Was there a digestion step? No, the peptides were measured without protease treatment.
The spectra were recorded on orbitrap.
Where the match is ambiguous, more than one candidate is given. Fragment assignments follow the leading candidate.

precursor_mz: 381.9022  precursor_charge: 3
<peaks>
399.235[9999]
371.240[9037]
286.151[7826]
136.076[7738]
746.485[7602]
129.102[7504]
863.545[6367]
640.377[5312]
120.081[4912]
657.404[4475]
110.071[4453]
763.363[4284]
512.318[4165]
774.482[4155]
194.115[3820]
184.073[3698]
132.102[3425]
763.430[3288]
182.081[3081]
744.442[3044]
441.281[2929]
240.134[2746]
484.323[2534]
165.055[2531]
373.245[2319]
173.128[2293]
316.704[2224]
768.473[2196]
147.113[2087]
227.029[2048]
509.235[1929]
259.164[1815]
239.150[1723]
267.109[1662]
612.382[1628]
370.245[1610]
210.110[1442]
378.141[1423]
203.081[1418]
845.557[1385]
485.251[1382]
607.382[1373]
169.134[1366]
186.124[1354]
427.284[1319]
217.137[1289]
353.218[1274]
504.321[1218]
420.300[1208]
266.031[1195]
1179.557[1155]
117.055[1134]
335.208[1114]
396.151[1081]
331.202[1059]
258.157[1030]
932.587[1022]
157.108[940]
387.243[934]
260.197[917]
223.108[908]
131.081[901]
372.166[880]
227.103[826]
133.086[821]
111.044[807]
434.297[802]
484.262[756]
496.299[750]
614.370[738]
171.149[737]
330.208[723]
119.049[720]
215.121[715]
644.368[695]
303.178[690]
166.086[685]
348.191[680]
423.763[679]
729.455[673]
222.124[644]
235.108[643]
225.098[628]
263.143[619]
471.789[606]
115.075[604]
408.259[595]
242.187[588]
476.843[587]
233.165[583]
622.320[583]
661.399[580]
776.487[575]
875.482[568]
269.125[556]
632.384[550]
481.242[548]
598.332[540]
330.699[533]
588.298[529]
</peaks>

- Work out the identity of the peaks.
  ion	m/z
b3	399.235
a3	371.240
b2	286.151
b7-18	863.545
b5	640.377
b4	512.318
y1	132.102
b7^2	441.281
a4	484.323
b6	768.473
a5	612.382
internal IQK	370.245
y4	504.321
a2	258.157
y2	263.143
b2-17	269.125
y5	632.384

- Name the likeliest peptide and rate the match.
  REIIQKLML
How sure: secure